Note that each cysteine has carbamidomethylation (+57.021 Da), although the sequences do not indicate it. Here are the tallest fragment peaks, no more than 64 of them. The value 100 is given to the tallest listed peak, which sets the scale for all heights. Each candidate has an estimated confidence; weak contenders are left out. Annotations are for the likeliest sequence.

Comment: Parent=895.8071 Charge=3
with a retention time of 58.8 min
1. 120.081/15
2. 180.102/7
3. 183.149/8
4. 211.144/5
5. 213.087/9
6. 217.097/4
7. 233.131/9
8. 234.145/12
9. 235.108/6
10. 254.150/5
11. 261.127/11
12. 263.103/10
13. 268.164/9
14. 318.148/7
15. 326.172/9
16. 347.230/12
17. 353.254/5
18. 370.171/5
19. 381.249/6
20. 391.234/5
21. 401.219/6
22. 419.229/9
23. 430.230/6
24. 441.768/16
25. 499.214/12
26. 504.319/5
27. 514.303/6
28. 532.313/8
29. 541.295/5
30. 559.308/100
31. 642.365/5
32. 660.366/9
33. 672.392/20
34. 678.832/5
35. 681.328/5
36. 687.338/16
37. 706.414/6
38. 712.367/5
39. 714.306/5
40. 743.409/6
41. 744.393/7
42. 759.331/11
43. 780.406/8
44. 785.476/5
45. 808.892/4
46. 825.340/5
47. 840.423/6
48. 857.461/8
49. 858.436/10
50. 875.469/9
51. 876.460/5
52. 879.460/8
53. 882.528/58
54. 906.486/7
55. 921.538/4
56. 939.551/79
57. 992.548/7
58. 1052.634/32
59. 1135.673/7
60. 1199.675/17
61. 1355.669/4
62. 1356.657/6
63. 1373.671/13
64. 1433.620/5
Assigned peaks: {"234.145": "y_2", "347.230": "y_3", "559.308": "y_5", "672.392": "y_6", "785.476": "y_7", "882.528": "y_8", "441.768": "y_8++", "939.551": "y_9", "1052.634": "y_10", "1199.675": "y_11", "857.461": "y_16++", "419.229": "b_4", "532.313": "b_5", "660.366": "b_6", "875.469": "b_8", "1373.671": "b_13", "541.295": "y_5-H2O", "921.538": "y_9-H2O", "1135.673": "y_11-CH4SO", "254.150": "b_3-H2O", "401.219": "b_4-H2O", "514.303": "b_5-H2O", "642.365": "b_6-H2O", "743.409": "b_7-H2O", "744.393": "b_7-NH3", "858.436": "b_8-NH3", "1355.669": "b_13-H2O", "391.234": "a_4", "504.319": "a_5", "183.149": "PL-CO internal", "211.144": "PL internal", "213.087": "PD internal", "233.131": "IM(ox)-CO internal", "261.127": "IM(ox) internal", "268.164": "IGP internal", "318.148": "M(ox)IG internal", "326.172": "LPD internal", "370.171": "NPTG internal", "381.249": "IGPL internal", "499.214": "PTGNE internal", "120.081": "imm. F"}
Top hit: LGTFLQTNPTGNEIM(ox)IGPLLPDISK
Posterior probability: 0.99
Calculated monoisotopic mass: 2684.4095 Da
Source protein: RNA-binding protein 48 (RBM48, Q5RL73)
Position in protein: 294-318
Observed mass: 2684.399 Da

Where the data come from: The sample is from Homo sapiens. Digestion of the proteins employed trypsin. Peptides were fragmented with HCD.